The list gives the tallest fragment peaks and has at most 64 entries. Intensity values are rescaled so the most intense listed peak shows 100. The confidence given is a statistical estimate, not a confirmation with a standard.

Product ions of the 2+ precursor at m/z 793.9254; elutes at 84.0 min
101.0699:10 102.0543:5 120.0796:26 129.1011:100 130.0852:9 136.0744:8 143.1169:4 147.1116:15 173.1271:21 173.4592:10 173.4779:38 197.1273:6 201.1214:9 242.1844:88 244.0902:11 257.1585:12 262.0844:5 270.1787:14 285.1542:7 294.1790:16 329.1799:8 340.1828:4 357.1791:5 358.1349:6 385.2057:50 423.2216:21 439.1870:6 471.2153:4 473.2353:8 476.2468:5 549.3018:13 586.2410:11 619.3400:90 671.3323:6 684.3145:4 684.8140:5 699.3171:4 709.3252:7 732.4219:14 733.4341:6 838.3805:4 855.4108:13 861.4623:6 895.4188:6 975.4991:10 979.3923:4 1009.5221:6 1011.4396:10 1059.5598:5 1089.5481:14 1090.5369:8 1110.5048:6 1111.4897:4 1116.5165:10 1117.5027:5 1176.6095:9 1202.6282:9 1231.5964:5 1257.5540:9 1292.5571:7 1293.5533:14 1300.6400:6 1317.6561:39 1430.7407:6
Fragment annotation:
ion	m/z
y1 +K	147.1116
y3 +FE	423.2216
y5 +PV	619.3400
y6 +I	732.4219
y7 +E	861.4623
y8 +N	975.4991
y9 +N	1089.5481
y10 +L	1202.6282
y11 +D	1317.6561
y12 +I	1430.7407
b2 +(cam)-VI	270.1787
b3 +D	385.2057
b7	855.4108
y1-NH3	130.0852
y11-NH3	1300.6400
b7-NH3	838.3805
a1	129.1011
a2	242.1844
internal PV	197.1273
internal NE	244.0902
internal EIP	340.1828
internal NNE	358.1349
internal LNNE	471.2153
internal PVFE	473.2353
immonium E	102.0543
immonium F	120.0796
Proposed peptide: (cam)-VIDLNNEIPVFEK
Confidence: 75%
Also possible: anything else - 25%
Measured neutral mass: 1585.836 Da

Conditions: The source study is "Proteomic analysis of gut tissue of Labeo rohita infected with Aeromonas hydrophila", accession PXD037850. Sampled organism(s): Labeo rohita. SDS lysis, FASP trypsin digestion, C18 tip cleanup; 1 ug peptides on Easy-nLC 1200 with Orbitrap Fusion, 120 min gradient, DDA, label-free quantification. Recorded for this sample: material: intestine tissue; treatment: vehicle (PBS injection); time: 48 hours post infection. enzyme=trypsin. Spectra were recorded on Orbitrap Fusion using HCD fragmentation.